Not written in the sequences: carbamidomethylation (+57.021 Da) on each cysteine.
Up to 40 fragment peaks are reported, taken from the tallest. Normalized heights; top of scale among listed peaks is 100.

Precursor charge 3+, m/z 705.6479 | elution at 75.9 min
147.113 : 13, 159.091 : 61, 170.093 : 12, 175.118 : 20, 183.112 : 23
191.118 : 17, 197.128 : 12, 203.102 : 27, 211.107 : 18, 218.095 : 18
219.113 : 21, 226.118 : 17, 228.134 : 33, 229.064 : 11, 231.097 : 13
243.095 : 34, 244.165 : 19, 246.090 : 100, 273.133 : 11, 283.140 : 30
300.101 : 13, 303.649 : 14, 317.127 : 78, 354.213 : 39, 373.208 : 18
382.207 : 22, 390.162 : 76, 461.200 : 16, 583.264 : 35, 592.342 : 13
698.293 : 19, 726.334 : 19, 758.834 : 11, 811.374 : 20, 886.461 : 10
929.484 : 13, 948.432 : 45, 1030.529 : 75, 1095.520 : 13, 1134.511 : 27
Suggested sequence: LNWGEPM[+15.9949]HWHLDMYNR
Est. probability: 0.90
Modifications: oxidation on M7
Molecular formula: C95H131N27O25S2
Mass error: -1.5 ppm
Intensity explained: 27%
Bond coverage: 7 of 15
Protein match: NADH dehydrogenase [ubiquinone] 1 beta subcomplex subunit 8, mitochondrial (NDUFB8, O95169)
Protein's organism: Homo sapiens
Peak annotations:
| m/z | ion |
|---|---|
| 159.091 | imm. W |
| 948.432 | y7 |
| 583.264 | y4 |
| 228.134 | b2 |
| 1134.511 | y8 |
| 811.374 | y6 |
| 175.118 | y1 |
| 698.293 | y5 |
| 211.107 | b2-NH3 |
| 461.200 | int HWH |

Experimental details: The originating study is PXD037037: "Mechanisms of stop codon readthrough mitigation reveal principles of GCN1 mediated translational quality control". Species in the dataset: Caenorhabditis elegans and Homo sapiens. Peptides were generated by digestion with trypsin. Mass spectrometer: Q Exactive HF. Fragmentation method: HCD.